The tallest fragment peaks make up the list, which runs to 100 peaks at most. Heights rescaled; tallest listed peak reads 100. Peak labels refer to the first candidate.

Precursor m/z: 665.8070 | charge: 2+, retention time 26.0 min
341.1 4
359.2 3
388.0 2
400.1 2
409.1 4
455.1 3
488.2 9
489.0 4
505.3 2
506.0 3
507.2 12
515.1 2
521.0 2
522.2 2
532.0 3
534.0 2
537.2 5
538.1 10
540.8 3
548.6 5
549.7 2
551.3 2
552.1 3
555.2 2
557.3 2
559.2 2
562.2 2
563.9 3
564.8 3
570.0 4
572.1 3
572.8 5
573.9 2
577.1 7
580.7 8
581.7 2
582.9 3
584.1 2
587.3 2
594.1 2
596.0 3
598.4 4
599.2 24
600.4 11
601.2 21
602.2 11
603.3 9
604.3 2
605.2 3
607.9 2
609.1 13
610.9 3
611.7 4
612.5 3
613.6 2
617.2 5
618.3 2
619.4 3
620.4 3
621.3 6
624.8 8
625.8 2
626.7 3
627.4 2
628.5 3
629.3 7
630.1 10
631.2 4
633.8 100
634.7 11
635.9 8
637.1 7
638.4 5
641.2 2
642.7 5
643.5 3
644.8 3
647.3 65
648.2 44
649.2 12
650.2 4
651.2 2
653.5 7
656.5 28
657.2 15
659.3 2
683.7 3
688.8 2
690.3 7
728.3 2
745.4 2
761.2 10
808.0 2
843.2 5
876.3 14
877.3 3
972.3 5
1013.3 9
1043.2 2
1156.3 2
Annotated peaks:
359.2: y3 +ALR
488.2: y4 +E
690.3: y6 +SD
761.2: y7 +A
876.3: y8 +D
1013.3: y9 +H
507.2: y9^2
609.1: y11^2 +GM[Oxidation]
455.1: b4
570.0: b5 +D
641.2: b6 +A
843.2: b8 +SD
972.3: b9 +E
1043.2: b10 +A
341.1: y3-H2O
552.1: b5-H2O
656.5: parent-H2O^2
877.3: y8 M+1
Proposed peptide: LGM[Oxidation]HDASDEALR
Estimated probability: 0.99
Other candidates: n/a
Modified residues: oxidation on M3 | Monoisotopic mass: 1329.5983 Da | Precursor error: +0.9 ppm | Matched intensity: 19% | Bonds covered: 8 of 11 | Precursor neutral mass: 1329.599 Da | Stretches of unproven order: G2-M3, S7-D8, L11-R12

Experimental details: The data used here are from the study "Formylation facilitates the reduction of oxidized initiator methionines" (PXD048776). Species: Escherichia coli. Sample details: method: C18 nanoLC, Orbitrap Fusion Lumos, positive mode, DDA CID. The enzyme used for digestion was trypsin. Which fragmentation method? CID. Fragment tolerance: 0.5 m/z.